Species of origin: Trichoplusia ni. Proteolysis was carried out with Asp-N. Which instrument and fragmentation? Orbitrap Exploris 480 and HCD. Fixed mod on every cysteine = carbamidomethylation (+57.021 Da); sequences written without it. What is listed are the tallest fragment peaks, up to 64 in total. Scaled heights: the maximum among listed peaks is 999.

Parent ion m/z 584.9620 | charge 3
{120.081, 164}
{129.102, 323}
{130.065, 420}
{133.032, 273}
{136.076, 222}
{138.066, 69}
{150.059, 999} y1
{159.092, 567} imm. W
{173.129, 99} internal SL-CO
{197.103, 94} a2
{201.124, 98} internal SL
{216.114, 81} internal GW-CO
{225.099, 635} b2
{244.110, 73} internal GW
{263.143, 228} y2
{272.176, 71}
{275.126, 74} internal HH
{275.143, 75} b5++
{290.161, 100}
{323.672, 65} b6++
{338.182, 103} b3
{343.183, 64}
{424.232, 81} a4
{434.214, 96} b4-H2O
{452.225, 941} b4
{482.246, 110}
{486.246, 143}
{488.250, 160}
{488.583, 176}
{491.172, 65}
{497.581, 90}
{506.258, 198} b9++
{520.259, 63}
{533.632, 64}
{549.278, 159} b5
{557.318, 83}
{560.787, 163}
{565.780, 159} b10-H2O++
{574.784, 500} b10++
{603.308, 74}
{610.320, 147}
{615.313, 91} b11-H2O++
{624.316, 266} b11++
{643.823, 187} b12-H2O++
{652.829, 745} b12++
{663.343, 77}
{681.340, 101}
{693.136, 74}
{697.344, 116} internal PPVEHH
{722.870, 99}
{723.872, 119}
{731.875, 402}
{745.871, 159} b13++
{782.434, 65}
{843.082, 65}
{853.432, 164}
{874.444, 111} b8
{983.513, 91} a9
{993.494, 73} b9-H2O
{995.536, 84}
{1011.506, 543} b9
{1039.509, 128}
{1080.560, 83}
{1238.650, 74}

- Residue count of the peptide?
  It contains 15 residues.

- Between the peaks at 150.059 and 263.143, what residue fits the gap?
  Taking the difference yields 113.084, in agreement with leucine or isoleucine (L/I), residue mass 113.084.

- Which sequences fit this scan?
  HSLNPPVEHHVGWIM (confident)

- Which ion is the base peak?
  The identity of the m/z 150.059 peak is y1: the last residue (M), charge 1+.